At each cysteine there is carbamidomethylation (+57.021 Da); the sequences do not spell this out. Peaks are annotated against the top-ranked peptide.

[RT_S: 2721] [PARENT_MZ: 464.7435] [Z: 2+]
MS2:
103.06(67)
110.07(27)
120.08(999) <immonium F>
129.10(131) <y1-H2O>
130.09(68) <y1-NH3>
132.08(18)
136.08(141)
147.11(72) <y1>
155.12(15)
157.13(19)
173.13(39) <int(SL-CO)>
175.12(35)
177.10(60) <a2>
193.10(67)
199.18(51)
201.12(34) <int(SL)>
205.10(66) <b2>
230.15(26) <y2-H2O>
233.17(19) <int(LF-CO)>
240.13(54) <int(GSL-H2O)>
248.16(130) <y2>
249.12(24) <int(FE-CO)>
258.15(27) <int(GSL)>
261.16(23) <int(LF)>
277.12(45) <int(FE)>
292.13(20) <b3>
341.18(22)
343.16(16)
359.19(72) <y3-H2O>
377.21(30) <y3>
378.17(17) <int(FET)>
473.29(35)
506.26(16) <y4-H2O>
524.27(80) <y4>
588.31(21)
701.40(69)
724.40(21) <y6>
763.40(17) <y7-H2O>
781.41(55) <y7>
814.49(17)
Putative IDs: {"FGSLFETK": "99%"}
Elemental formula: C44H65N9O13 | Calculated monoisotopic mass: 927.4702 Da | Error: +2.4 ppm | Share of listed intensity explained: 78% | Backbone bonds with an ion: 7 of 7 | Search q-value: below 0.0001 | Protein match: Uncharacterized protein (HMPREF9195_01744, A0AA87NKR6)
Probably mixed in: ILLDNIAR (2+, m/z 464.29): y1 175.12, y4 473.29, y5 588.31, y6 701.40, y7 814.49

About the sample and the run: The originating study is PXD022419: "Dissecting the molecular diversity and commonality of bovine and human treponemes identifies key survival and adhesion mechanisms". Recorded for this sample: material: cell pellet. Digest: trypsin. Which instrument? Q Exactive.